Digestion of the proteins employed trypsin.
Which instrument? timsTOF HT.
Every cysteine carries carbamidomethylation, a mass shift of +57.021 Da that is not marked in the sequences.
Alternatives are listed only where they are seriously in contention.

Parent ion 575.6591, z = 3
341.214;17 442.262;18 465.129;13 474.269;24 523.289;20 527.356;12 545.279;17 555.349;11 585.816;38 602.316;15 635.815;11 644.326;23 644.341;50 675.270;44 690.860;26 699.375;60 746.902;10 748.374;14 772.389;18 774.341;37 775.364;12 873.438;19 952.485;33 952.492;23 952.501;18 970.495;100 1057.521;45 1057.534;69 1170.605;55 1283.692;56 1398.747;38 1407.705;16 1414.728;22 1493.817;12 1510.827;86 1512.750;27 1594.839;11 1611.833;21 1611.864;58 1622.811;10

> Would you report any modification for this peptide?
No modifications to list.

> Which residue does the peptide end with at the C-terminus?
Arginine, written R.

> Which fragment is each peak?
442.262: b4, 527.356: a5, 555.349: b5, 585.816: y10²⁺, 644.341: y5, 690.860: y12-NH3²⁺, 699.375: y12²⁺, 746.902: y13-H2O²⁺, 772.389: y6, 873.438: y7, 952.485: y8-H2O, 970.495: y8, 1057.521: y9, 1170.605: y10, 1283.692: y11, 1493.817: y13-NH3, 1510.827: y13, 1594.839: y14-NH3, 1611.864: y14

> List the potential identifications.
LTLNLISPTQPEKDR
Conf.: 0.99

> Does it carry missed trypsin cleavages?
1: after K13.

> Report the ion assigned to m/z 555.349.
m/z 555.349: b5, the first 5 residues (LTLNL), charge 1+.

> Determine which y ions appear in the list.
y5, y6, y7, y8, y9, y10, y11, y12, y13 and y14.